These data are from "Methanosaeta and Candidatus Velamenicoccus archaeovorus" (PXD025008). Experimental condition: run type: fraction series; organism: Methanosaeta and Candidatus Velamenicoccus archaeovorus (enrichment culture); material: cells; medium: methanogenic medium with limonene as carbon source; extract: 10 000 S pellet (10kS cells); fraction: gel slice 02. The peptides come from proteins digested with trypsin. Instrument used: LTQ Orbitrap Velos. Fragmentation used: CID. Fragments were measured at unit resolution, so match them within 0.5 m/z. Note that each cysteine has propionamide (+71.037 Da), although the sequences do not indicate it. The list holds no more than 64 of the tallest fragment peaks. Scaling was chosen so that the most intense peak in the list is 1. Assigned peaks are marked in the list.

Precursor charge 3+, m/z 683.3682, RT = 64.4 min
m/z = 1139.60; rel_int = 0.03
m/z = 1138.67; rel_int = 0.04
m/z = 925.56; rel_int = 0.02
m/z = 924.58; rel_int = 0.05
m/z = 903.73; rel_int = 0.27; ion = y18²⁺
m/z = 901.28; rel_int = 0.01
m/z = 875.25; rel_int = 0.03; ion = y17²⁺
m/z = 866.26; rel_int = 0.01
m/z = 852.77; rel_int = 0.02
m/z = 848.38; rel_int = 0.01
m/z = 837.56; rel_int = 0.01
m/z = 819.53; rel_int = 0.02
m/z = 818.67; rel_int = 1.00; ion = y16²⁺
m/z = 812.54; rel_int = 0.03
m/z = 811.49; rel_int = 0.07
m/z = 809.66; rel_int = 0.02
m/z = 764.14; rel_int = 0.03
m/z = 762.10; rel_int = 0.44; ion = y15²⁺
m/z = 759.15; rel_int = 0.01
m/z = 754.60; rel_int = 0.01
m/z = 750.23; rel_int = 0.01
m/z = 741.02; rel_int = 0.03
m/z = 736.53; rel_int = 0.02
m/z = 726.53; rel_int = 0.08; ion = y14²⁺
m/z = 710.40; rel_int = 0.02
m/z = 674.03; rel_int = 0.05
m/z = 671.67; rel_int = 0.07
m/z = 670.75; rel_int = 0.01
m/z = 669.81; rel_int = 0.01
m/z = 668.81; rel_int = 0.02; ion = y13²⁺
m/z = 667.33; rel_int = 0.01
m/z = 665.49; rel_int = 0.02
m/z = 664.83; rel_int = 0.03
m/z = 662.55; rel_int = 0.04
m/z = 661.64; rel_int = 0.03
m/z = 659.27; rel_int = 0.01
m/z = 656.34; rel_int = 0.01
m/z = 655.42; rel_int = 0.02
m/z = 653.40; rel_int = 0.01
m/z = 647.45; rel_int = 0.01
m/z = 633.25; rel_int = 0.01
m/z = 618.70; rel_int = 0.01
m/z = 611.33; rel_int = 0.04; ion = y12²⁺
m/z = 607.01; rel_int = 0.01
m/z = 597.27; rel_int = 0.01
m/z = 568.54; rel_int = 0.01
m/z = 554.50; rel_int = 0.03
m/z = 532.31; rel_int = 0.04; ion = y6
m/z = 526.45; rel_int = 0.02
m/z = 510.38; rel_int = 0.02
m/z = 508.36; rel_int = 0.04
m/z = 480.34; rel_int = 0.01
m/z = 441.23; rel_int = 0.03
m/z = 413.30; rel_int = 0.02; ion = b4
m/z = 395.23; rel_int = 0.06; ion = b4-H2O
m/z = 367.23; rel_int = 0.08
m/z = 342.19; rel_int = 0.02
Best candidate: EIGIIADDLVDKSFGTGAVK
Confidence in the match: firm
Mods: none; Precursor error: -0.5 ppm; Neutral mass: 2047.083 Da; Residues whose order the peaks leave open: E1-I2, L9-F14, G15-K20